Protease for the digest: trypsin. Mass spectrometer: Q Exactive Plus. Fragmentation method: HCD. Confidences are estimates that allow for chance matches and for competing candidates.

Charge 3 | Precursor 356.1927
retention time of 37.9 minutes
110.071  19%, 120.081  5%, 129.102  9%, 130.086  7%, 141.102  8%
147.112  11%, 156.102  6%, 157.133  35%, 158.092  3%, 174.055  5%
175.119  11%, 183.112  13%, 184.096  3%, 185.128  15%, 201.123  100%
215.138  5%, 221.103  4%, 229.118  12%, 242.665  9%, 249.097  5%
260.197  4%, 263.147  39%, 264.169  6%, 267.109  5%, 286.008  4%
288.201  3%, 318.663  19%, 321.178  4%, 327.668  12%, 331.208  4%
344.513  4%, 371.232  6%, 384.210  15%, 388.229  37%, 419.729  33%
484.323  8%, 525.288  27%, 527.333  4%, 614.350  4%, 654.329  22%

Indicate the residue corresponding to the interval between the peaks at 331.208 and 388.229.
The distance between the peaks is 57.021, which fits the residue mass of glycine (G), 57.021.

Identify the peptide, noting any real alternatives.
DLALEHGGVR
ID confidence: 99%

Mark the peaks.
175.119 y(1), 331.208 y(3), 388.229 y(4), 525.288 y(5), 263.147 y(5)++, 654.329 y(6), 327.668 y(6)++, 384.210 y(7)++, 419.729 y(8)++, 229.118 b(2), 158.092 y(1)-NH3, 318.663 y(6)-H2O++, 201.123 a(2), 157.133 int LA-CO, 185.128 int LA, 249.097 int EH-H2O, 267.109 int EH, 110.071 Imm-H

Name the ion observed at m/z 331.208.
Peak m/z 331.208 -> y(3): the last 3 residues (GVR), charge 1+.

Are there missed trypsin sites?
Missed cleavages: none.

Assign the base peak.
m/z 201.123 is a(2): the first 2 residues (DL), charge 1+, minus CO.

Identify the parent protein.
TauD/TfdA-like domain-containing protein (Mp_5g22780, A0AAF6BL88), residues 387 to 396 (other genes whose proteins hold it: 1).